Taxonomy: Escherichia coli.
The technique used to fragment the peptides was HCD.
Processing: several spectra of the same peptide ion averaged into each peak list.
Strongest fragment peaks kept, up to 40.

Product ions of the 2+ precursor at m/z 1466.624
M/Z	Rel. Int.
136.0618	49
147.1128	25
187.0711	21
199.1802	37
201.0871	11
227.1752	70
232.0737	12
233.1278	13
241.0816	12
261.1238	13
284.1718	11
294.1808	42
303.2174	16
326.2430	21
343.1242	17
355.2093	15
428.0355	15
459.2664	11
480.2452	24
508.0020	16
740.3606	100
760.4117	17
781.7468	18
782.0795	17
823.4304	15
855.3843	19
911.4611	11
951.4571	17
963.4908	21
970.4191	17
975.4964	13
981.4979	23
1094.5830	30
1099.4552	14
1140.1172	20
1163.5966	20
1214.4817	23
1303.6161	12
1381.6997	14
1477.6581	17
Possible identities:
- DASSIVLHSALS[Phospho]AEEQDEDDPYADFK: confident, 98%
Modifications: phosphorylation on S12
Elemental formula: C122H183N30O52P
Calculated mass: 2931.2335 Da
Intensity explained: 53%
From protein: Uncharacterized protein YaiL (yaiL, P51024)
Species: Escherichia coli
Order not fixed by the main ion series: D1-A2, S3-H8, S9-A10, S12-Q16, P21-Y22, A23-D24
Peak labels: y1+ 147.1128 | b2+ 187.0711 | internal-AE 201.0871 | internal-PY-CO 233.1278 | internal-PY 261.1238 | y2+ 294.1808 | internal-IVL 326.2430 | b4-H2O+ 343.1242 | y4+ 480.2452 | y6+ 740.3606 | b8+ 823.4304 | y7+ 855.3843 | b10-H2O+ 963.4908 | y8+ 970.4191 | b10+ 981.4979 | b11+ 1094.5830 | y9+ 1099.4552 | b12-H3PO4+ 1163.5966 | y10+ 1214.4817